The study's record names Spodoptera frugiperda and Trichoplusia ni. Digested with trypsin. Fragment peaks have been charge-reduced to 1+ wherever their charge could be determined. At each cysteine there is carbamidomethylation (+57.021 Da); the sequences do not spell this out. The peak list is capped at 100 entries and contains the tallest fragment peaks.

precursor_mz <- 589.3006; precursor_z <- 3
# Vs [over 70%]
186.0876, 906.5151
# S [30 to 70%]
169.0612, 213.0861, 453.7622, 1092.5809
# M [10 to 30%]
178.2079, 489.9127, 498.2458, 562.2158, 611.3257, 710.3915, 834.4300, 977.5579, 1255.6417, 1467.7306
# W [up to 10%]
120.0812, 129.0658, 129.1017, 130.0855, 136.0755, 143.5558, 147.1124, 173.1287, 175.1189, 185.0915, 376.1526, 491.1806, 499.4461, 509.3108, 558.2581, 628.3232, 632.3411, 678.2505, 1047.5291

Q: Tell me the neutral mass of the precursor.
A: 1764.880 Da, calculated as (m/z − 1.00728) × 3.

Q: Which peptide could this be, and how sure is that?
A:
1) GQLPDYN[Deamidated]APVVLHADR - 0.99

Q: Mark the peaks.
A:
136.0755,imm Y
169.0612,b2-NH3
175.1189,y1
185.0915,internal PD-CO
186.0876,b2
213.0861,internal PD
376.1526,internal PDY
453.7622,y8++
489.9127,y13+++
491.1806,internal PDYN[Deamidated]
498.2458,y4
562.2158,internal PDYN[Deamidated]A
611.3257,y5
628.3232,y11++
710.3915,y6
906.5151,y8
977.5579,y9
1092.5809,y10
1255.6417,y11
1467.7306,y13